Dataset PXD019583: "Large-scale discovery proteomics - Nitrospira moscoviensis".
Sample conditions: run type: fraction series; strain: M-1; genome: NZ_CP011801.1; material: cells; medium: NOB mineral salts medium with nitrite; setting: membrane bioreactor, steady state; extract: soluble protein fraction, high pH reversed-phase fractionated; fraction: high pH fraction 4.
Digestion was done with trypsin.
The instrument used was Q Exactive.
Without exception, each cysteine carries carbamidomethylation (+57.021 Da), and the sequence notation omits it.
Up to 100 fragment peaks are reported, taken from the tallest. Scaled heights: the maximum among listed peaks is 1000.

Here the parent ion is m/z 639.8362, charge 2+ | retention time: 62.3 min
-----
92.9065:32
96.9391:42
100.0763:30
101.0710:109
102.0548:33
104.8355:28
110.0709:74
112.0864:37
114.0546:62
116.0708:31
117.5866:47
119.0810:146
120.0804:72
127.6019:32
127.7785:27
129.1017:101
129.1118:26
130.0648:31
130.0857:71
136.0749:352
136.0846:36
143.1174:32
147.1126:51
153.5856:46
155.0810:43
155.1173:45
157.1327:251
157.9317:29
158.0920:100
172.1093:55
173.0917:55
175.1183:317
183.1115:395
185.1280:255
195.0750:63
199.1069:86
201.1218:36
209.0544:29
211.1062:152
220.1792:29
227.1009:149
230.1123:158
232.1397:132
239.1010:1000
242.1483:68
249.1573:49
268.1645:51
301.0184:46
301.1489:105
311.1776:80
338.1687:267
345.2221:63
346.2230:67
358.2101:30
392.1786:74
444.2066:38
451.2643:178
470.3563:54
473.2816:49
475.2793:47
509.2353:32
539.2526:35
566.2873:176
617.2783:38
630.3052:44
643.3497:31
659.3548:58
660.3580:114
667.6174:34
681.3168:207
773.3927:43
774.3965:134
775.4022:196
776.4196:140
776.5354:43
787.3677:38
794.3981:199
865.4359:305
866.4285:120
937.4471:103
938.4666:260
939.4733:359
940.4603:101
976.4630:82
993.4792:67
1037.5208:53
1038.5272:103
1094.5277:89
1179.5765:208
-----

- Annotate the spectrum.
  175.1183: y1 +R
451.2643: y3 +YL
566.2873: y4 +D
681.3168: y5 +D
794.3981: y6 +I
865.4359: y7 +A
1094.5277: y9 +TQ
185.1280: b2 +LA
158.0920: y1-NH3
976.4630: y8-NH3
268.1645: b3-H2O
157.1327: a2
301.1489: internal ATQ
392.1786: internal DYL
101.0710: imm Q
112.0864: imm R-NH3
129.1118: imm R
136.0749: imm Y

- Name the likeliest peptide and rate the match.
  LATQAIDDYLR
Assignment confidence: 0.99

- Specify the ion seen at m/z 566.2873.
  The peak at m/z 566.2873 is assigned to y4, which represents the last 4 residues (DYLR), charge 1+.

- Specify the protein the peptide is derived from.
  Putative Transcriptional regulator, Crp/Fnr family (NITMOv2_3278, A0A0K2GFE2), residues 222 to 232.

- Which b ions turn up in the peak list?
  b2.